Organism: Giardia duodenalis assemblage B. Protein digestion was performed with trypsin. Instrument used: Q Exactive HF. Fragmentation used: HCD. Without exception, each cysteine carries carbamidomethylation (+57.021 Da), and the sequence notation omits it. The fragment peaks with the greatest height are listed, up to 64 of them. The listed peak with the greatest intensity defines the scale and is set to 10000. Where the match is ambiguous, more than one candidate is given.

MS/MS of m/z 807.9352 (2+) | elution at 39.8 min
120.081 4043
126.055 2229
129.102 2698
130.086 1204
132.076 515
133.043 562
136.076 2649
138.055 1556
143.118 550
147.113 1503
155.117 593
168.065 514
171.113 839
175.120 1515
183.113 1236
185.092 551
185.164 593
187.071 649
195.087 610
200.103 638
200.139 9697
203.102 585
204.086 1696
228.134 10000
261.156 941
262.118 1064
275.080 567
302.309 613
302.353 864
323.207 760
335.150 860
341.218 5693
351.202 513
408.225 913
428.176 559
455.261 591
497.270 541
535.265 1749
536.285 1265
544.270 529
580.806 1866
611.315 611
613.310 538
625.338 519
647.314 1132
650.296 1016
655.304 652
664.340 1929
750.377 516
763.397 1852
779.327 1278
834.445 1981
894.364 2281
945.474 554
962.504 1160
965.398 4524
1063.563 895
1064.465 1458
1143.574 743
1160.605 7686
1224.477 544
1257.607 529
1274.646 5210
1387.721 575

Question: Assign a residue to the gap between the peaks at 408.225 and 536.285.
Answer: The match is glutamine (Q): gap 128.060, residue mass 128.059.

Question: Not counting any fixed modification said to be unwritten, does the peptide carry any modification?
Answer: No, none to report.

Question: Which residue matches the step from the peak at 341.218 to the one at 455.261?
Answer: Delta = 114.043; match: asparagine (N) (residue mass 114.043).

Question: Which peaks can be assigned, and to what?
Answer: imm(F) at 120.081, y1-18 at 129.102, y1-17 at 130.086, AV-28 internal at 143.118, y1 at 147.113, AV internal at 171.113, QA internal at 200.103, a2 at 200.139, b2 at 228.134, y2 at 261.156, FN internal at 262.118, b3-18 at 323.207, b3 at 341.218, y3 at 408.225, b4 at 455.261, PTQAV internal at 497.270, y4 at 536.285, y10^2 at 580.806, y5-17 at 647.314, y5 at 664.340, y7 at 834.445, y8-17 at 945.474, y8 at 962.504, y9 at 1063.563, y10-17 at 1143.574, y10 at 1160.605, y11 at 1274.646, y12 at 1387.721

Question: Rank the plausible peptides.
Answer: NLINPTQAVQQFNK
Confidence: 0.99

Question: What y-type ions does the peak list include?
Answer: y1, y2, y3, y4, y5, y7, y8, y9, y10, y11 and y12.

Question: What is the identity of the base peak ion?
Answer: Peak m/z 228.134 -> b2: the first 2 residues (NL), charge 1+.